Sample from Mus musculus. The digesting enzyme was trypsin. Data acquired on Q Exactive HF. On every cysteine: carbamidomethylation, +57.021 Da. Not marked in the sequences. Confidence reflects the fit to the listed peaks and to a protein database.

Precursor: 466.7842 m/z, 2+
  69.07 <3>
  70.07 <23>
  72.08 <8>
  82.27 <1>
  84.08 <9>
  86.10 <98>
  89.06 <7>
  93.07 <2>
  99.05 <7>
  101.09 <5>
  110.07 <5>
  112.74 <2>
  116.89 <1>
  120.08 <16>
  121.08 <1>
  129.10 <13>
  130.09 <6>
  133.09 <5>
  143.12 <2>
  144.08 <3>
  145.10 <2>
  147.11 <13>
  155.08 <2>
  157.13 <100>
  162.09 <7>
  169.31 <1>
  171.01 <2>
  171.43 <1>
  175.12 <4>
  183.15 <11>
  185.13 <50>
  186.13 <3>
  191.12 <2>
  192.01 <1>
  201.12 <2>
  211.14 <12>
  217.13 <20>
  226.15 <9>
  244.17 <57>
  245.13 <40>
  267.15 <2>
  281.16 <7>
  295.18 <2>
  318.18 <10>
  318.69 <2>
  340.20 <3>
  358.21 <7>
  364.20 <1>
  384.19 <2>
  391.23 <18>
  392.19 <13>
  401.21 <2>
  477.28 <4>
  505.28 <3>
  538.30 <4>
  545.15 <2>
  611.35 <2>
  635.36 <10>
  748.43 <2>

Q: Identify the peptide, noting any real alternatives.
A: AILPFFPK - confident, 99%

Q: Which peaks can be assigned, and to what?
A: 70.07 = immonium P | 84.08 = immonium K-NH3 | 86.10 = immonium L/I | 120.08 = immonium F | 121.08 = immonium F isotope | 147.11 = y1 | 157.13 = a2 | 183.15 = int(LP-CO) | 185.13 = b2 | 211.14 = int(LP) | 217.13 = int(PF-CO) | 226.15 = y2-H2O | 244.17 = y2 | 245.13 = int(PF) | 318.18 = y5++ | 358.21 = int(LPF) | 391.23 = y3 | 505.28 = int(LPFF) | 538.30 = y4 | 635.36 = y5

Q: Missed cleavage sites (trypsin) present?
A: None present.

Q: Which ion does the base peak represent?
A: Peak m/z 157.13 -> a2: the first 2 residues (AI), charge 1+, minus CO.

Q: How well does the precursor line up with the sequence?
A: theoretical_mz=466.7838; error=+0.8 ppm.

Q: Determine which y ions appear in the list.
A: y1, y2, y3, y4 and y5.